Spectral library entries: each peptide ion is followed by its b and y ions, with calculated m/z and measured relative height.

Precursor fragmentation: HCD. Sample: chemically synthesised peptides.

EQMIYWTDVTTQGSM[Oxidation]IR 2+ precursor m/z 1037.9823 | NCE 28
[1224.589, 100](y(11)) [389.149, 87](b(3)) [909.432, 78](y(15)(2+)) [909.446, 78](y(8)) [1410.668, 77](y(12)) [1573.732, 59](y(13)) [258.108, 53](b(2)) [1123.541, 53](y(10)) [502.233, 47](b(4)) [579.292, 46](y(5))
[808.398, 36](y(7)) [665.296, 31](b(5)) [1008.514, 28](y(9)) [707.350, 21](y(6)) [851.376, 21](b(6)) [175.119, 12](y(1)) [952.423, 10](b(7)) [435.238, 9](y(3)) [522.270, 8](y(4)) [1166.519, 7](b(9))
[1686.816, 6](y(14)) [1067.450, 6](b(8)) [787.369, 6](y(13)(2+)) [288.203, 5](y(2)) [705.838, 2](y(12)(2+))

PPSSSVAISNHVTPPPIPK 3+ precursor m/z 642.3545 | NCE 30
[244.166, 100](y(2)) [539.270, 35](b(11)(2+)) [749.456, 29](y(7)) [639.328, 23](b(13)(2+)) [648.408, 20](y(6)) [1277.648, 18](b(13)) [147.113, 15](y(1)) [588.804, 14](b(12)(2+)) [841.449, 11](b(17)(2+)) [940.473, 10](b(10))
[687.854, 9](b(14)(2+)) [914.502, 8](y(18)(2+)) [551.355, 7](y(5)) [739.398, 7](b(8)) [555.277, 6](b(6)) [626.314, 6](b(7)) [736.381, 6](b(15)(2+)) [848.524, 5](y(8)) [195.113, 5](b(2)) [493.295, 5](y(9)(2+))
[865.975, 5](y(17)(2+)) [822.459, 4](y(16)(2+)) [1176.601, 3](b(12)) [454.302, 3](y(4)) [826.430, 2](b(9))

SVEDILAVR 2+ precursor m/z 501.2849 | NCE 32
[815.462, 100](y(7)) [686.420, 34](y(6)) [187.108, 30](b(2)) [458.309, 29](y(4)) [571.393, 25](y(5)) [345.224, 19](y(3)) [175.119, 12](y(1)) [431.177, 6](b(4)) [274.187, 5](y(2)) [316.150, 3](b(3))
[544.261, 1](b(5))

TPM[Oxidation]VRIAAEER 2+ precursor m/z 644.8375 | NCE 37
[304.162, 100](y(2)) [175.119, 62](y(1)) [688.362, 26](y(6)) [575.278, 18](y(5)) [472.270, 14](y(8)(2+)) [985.514, 8](b(9)) [199.108, 7](b(2)) [504.241, 6](y(4)) [594.314, 2](y(10)(2+)) [433.204, 1](y(3))
[422.735, 1](y(7)(2+))

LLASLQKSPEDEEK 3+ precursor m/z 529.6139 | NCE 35
[680.833, 100](y(12)(2+)) [147.113, 80](y(1)) [227.175, 69](b(2)) [833.352, 69](y(7)) [746.320, 56](y(6)) [961.447, 43](y(8)) [645.315, 40](y(11)(2+)) [737.375, 39](y(13)(2+)) [276.155, 24](y(2)) [520.225, 18](y(4))
[601.799, 16](y(10)(2+)) [405.198, 16](y(3)) [373.664, 13](y(6)(2+)) [1089.506, 12](y(9)) [649.268, 8](y(5)) [203.103, 5](y(3)(2+))

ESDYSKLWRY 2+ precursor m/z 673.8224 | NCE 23
[609.301, 100](y(9)(2+)) [583.285, 91](b(9)(2+)) [637.346, 89](y(4)) [852.473, 75](y(6)) [524.262, 67](y(3)) [508.272, 67](y(7)(2+)) [565.785, 63](y(8)(2+)) [765.441, 43](y(5)) [332.109, 35](b(3)) [338.182, 32](y(2))
[1015.536, 23](y(7)) [823.383, 20](b(7)) [1130.563, 18](y(8)) [582.204, 15](b(5)) [426.740, 10](y(6)(2+)) [495.172, 9](b(4)) [217.082, 9](b(2)) [710.299, 8](b(6)) [1009.463, 8](b(8)) [182.081, 5](y(1))
[383.224, 4](y(5)(2+)) [1217.595, 3](y(9))

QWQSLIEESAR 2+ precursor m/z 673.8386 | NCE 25
[704.357, 100](y(6)) [904.473, 77](y(8)) [591.273, 76](y(5)) [1032.532, 55](y(9)) [817.441, 30](y(7)) [315.145, 27](b(2)) [462.231, 23](y(4)) [333.188, 14](y(3)) [443.204, 12](b(3)) [516.770, 6](y(9)(2+))
[175.119, 5](y(1)) [609.809, 4](y(10)(2+)) [246.156, 4](y(2)) [643.320, 3](b(5)) [530.236, 3](b(4)) [1218.611, 3](y(10)) [756.404, 2](b(6)) [352.682, 1](y(6)(2+)) [885.446, 1](b(7)) [452.740, 1](y(8)(2+))